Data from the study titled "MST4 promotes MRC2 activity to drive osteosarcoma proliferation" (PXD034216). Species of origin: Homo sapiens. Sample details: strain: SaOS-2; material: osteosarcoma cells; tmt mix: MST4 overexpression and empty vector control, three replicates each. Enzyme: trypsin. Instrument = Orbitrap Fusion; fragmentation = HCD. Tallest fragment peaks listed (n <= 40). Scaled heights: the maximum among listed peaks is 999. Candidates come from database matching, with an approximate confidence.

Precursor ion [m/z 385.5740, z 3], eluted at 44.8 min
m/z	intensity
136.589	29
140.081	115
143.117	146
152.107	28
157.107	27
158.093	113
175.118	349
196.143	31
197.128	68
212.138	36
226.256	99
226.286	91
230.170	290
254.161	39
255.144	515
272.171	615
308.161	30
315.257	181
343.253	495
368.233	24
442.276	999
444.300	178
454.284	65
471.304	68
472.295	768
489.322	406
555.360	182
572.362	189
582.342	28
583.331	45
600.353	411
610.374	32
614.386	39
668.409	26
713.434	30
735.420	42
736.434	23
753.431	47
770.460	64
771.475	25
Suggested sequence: (tmt)-LEQLGIPR
Confidence: 99%
Explained intensity: 81%
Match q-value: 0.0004
Protein's organism: Homo sapiens
Observed mass: 1153.700 Da
Order not shown by the fragments: none
Assignments: 136.589 [y(2)++], 157.107 [y(1)-H2O+], 158.093 [y(1)-NH3+], 175.118 [y(1)+], 230.170 [cleaved tag], 254.161 [y(2)-H2O+], 255.144 [y(2)-NH3+], 272.171 [y(2)+], 315.257 [a(1)+], 343.253 [b(1)+], 442.276 [y(4)+], 444.300 [a(2)+], 454.284 [b(2)-H2O+], 472.295 [b(2)+], 555.360 [y(5)+], 572.362 [a(3)+], 582.342 [b(3)-H2O+], 583.331 [b(3)-NH3+], 600.353 [b(3)+], 713.434 [b(4)+], 753.431 [b(5)-NH3+], 770.460 [b(5)+]